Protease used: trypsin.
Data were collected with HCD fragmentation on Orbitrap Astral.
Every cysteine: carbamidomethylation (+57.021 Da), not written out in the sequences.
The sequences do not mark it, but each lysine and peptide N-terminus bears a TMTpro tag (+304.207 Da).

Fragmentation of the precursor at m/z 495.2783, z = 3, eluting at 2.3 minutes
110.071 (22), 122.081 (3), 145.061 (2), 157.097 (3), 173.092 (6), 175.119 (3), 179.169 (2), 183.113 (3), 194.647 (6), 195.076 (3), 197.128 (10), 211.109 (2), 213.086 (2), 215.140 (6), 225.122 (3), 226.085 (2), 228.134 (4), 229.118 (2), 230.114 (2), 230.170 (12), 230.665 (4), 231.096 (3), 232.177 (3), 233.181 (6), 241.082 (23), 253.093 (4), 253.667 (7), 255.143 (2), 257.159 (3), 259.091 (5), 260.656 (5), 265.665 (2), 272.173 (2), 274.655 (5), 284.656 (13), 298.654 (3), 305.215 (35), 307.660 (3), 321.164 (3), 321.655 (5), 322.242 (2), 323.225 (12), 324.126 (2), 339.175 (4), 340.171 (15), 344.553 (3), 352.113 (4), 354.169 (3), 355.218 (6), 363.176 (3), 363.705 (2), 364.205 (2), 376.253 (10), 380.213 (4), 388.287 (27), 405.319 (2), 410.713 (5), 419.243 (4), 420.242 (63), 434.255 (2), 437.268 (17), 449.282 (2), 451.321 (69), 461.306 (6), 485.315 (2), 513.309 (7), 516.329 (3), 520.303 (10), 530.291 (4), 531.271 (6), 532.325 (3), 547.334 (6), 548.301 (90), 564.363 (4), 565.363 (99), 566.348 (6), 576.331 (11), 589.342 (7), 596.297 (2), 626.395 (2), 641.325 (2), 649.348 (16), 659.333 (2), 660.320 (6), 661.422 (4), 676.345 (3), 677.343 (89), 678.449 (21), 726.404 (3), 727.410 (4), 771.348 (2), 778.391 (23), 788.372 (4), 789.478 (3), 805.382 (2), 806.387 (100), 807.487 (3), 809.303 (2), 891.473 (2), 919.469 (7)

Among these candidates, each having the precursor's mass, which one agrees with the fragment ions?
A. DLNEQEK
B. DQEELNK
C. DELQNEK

Option: B; peptide: DQEELNK. A count of matched b and y ions gives 3 for A, 9 for B and 2 for C.

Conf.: 99%
Peak identities:
228.13	internal LN
231.10	internal EE-28
241.08	internal EE-18
259.09	internal EE
305.22	intact tag
420.24	b1
451.32	y1
520.30	a2
530.29	b2-18
531.27	b2-17
548.30	b2
565.36	y2
649.35	a3
659.33	b3-18
660.32	b3-17
661.42	y3-17
677.34	b3
678.45	y3
778.39	a4
788.37	b4-18
789.48	y4-18
806.39	b4
807.49	y4
891.47	a5
919.47	b5